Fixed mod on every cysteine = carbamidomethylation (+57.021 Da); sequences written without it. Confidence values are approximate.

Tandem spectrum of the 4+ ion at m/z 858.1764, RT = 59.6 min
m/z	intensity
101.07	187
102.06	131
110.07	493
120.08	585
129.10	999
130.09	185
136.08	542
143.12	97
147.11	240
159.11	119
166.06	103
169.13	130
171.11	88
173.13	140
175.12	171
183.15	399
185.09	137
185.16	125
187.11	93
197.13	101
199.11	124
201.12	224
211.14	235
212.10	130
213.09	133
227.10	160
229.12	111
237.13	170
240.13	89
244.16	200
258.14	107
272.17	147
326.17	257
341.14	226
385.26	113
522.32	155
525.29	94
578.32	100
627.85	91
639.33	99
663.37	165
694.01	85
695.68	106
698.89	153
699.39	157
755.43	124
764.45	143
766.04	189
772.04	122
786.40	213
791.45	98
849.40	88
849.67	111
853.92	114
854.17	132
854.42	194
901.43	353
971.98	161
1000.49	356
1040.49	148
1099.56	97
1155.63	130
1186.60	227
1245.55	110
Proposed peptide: QTVEAMKTILDDLRTEDHFSVVDFNHNVR
Confidence in the match: probable
PTMs: none; Molecular formula: C148H233N43O49S; Theoretical neutral mass: 3428.6783 Da; Precursor mass error: -0.5 ppm; Explained intensity: 34%; Backbone bonds with an ion: 9 of 28; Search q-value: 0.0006; Measured neutral mass: 3428.676 Da; Order taken from the database: Q1-D12, L13-F19, H26-V28
Ions assigned: a1 101.07; E immonium 102.06; H immonium 110.07; F immonium 120.08; y1 175.12; b2-H2O 212.10; b2-NH3 213.09; y4 525.29; y5 639.33; y17^3 695.68; y6 786.40; parent-NH3^4 853.92; parent-NH3^4 iso1 854.17; parent-NH3^4 iso2 854.42; y7 901.43; b17-NH3^2 971.98; y8 1000.49; y9 1099.56; y10 1186.60

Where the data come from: Protease: trypsin. Instrument for these spectra: Q Exactive HF-X.